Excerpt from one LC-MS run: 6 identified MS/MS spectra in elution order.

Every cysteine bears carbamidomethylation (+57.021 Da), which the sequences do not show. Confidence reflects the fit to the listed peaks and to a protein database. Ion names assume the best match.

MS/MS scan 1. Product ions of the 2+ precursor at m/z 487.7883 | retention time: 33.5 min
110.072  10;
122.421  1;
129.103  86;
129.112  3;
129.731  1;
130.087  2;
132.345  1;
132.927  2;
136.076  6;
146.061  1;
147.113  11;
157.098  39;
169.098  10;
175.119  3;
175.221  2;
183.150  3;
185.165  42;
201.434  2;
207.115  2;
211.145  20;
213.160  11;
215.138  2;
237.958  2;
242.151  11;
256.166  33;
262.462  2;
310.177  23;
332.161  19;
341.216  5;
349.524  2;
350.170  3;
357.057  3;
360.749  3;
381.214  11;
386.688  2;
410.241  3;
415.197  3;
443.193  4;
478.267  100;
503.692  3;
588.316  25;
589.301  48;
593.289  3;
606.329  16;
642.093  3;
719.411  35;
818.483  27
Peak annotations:
m/z 478.267: y4
m/z 129.103: a2
m/z 589.301: y5-17
m/z 185.165: internal VI-28
m/z 157.098: b2
m/z 719.411: y6
m/z 256.166: b3
m/z 818.483: y7
m/z 310.177: y2
m/z 332.161: internal PAY
m/z 606.329: y5
m/z 213.160: internal VI
m/z 381.214: y3
m/z 242.151: internal IQ
m/z 147.113: y1
m/z 169.098: internal PA
m/z 136.076: imm(Y)
m/z 410.241: internal IQPA
m/z 130.087: y1-17
Potential peptides: {"GVVIQPAYK": "very strong"}
PTMs: none | Protein's organism: Homo sapiens | Order not fixed by the main ion series: G1-V2

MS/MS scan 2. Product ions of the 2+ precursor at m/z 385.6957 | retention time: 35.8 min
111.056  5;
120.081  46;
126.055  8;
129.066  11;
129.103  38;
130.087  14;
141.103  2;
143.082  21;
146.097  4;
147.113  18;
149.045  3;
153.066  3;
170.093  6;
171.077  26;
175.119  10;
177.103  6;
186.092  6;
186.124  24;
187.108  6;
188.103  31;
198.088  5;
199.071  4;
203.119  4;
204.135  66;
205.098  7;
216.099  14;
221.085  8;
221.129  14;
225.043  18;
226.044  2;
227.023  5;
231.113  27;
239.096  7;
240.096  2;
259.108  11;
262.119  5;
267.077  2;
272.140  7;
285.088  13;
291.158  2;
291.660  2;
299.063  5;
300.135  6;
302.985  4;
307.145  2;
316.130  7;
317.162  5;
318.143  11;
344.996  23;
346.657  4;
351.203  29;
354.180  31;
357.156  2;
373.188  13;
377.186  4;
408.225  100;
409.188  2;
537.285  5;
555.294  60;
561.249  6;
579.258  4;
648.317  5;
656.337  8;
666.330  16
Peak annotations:
m/z 408.225: y4
m/z 204.135: y2
m/z 555.294: y5
m/z 120.081: imm(F)
m/z 129.103: y1-18
m/z 188.103: a2
m/z 351.203: y3
m/z 186.124: y2-18
m/z 147.113: y1
m/z 130.087: y1-17
m/z 216.099: b2
m/z 656.337: y6
m/z 205.098: internal FG
m/z 177.103: internal FG-28
m/z 187.108: y2-17
m/z 198.088: b2-18
m/z 262.119: internal GFG
m/z 199.071: b2-17
m/z 377.186: precursor-17^2+
m/z 409.188: internal FGFG
Potential peptides: {"NTFGFGK": "very strong"}
PTMs: none | Protein's organism: Homo sapiens | Order not fixed by the main ion series: none

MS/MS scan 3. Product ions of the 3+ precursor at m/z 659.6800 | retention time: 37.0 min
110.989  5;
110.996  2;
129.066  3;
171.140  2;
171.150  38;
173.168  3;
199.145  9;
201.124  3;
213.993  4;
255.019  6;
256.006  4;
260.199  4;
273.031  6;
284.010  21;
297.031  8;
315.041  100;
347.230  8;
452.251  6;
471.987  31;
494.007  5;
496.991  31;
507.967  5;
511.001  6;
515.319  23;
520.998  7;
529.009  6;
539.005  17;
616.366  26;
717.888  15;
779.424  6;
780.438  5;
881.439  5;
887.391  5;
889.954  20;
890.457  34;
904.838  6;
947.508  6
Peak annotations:
m/z 171.150: a2
m/z 890.457: y15^2+ isotope
m/z 616.366: y6
m/z 515.319: y5
m/z 889.954: y15^2+
m/z 717.888: y12^2+
m/z 199.145: b2
m/z 347.230: y3
m/z 779.424: y7
m/z 881.439: y15-17^2+
m/z 260.199: y2
m/z 201.124: y4-17^2+
Potential peptides: {"VVTQDEREQLYTPASLK": "strong"}
PTMs: none | Protein's organism: Homo sapiens | Order not fixed by the main ion series: T3-D5, E6-L10, P13-A14, L16-K17

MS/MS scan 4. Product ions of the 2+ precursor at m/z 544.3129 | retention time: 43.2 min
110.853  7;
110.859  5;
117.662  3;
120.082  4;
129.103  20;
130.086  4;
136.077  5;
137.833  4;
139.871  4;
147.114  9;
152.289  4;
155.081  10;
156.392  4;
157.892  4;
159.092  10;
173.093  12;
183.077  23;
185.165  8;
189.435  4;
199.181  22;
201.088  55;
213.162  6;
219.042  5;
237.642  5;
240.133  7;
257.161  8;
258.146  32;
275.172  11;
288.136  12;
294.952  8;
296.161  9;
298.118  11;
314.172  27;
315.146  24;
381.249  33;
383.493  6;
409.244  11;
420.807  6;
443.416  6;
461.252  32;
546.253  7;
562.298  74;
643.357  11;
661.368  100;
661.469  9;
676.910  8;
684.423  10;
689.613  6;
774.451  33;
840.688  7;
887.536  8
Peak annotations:
m/z 661.368: y5
m/z 562.298: y4
m/z 201.088: b2
m/z 774.451: y6
m/z 258.146: y2-17
m/z 461.252: y3
m/z 314.172: b3
m/z 315.146: internal WQ
m/z 183.077: b2-18
m/z 129.103: y1-18
m/z 288.136: internal TW
m/z 173.093: a2
m/z 643.357: y5-18
m/z 275.172: y2
m/z 409.244: b4-18
m/z 159.092: imm(W)
m/z 296.161: b3-18
m/z 147.114: y1
m/z 257.161: y2-18
m/z 185.165: internal IV-28
m/z 887.536: y7
m/z 213.162: internal IV
m/z 130.086: y1-17
Potential peptides: {"EALIVTWQK": "very strong"}
PTMs: none | Protein's organism: Homo sapiens | Order not fixed by the main ion series: E1-A2

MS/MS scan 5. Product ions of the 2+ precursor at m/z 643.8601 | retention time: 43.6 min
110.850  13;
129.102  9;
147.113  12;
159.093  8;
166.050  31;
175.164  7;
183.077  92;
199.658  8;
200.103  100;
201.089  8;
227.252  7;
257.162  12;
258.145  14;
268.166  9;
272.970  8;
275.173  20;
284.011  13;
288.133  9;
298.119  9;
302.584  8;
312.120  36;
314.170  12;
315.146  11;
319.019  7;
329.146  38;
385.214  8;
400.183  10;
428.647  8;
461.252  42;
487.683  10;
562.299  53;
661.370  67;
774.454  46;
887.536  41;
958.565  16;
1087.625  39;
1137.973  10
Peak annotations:
m/z 200.103: b2
m/z 183.077: b2-17
m/z 661.370: y5
m/z 562.299: y4
m/z 774.454: y6
m/z 461.252: y3
m/z 887.536: y7
m/z 1087.625: y9
m/z 329.146: b3
m/z 312.120: b3-17
m/z 275.173: y2
m/z 958.565: y8
m/z 258.145: y2-17
m/z 147.113: y1
m/z 314.170: internal EAL
m/z 257.162: y2-18
m/z 315.146: internal WQ
m/z 400.183: b4
m/z 129.102: y1-18
m/z 288.133: internal TW
m/z 159.093: imm(W)
m/z 201.089: internal EA
Potential peptides: {"AQEALIVTWQK": "very strong"}
PTMs: none | Protein's organism: Homo sapiens | Order not fixed by the main ion series: A1-Q2

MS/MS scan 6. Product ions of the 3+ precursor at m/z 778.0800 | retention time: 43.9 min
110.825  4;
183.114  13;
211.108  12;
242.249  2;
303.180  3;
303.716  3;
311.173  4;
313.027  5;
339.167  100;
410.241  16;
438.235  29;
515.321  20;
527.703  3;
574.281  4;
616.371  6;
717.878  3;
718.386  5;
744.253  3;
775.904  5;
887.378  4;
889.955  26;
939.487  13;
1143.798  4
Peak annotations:
m/z 339.167: b3-17
m/z 438.235: b4-17
m/z 889.955: y15^2+
m/z 515.321: y5
m/z 939.487: y16^2+
m/z 211.108: b2-17
m/z 616.371: y6
m/z 718.386: y12^2+ isotope
m/z 717.878: y12^2+
Potential peptides: {"QVQVVTQDEREQLYTPASLK": "strong"}
PTMs: none | Protein's organism: Homo sapiens | Order not fixed by the main ion series: Q1-V4, T6-D8, E9-Y14, P16-K20

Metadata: Sampled organism(s): Homo sapiens. Fragment ions were generated by HCD.